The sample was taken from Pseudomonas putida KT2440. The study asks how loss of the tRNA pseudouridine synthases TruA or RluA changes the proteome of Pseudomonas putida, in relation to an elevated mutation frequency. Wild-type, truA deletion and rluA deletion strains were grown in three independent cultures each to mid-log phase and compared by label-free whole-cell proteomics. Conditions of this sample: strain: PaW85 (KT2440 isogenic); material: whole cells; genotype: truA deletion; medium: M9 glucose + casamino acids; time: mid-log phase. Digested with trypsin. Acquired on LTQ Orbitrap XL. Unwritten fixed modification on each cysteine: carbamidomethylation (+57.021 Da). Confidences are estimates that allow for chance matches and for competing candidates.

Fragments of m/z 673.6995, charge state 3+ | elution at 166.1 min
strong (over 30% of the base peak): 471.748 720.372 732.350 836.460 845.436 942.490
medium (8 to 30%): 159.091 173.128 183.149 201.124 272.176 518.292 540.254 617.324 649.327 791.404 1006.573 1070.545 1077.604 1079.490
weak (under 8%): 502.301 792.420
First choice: SLVLSHAAGIGAPLDDDLVR (highly likely)
Modifications: none; Molecular formula: C88H147N25O29; Monoisotopic mass: 2018.0797 Da; Error: -1.5 ppm; Bonds covered: 9 of 19; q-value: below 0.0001; Source protein: Histidine ammonia-lyase (hutH, Q88CZ7); Residues: 79-98; Species: Pseudomonas putida; Residues whose order the peaks leave open: S1-L2, V3-G9, D17-R20
Annotation:
502.30 → y4
617.32 → y5
732.35 → y6
845.44 → y7
942.49 → y8
471.75 → y8++
1070.55 → y10
201.12 → b2
836.46 → b9
1006.57 → b11
1077.60 → b12
173.13 → a2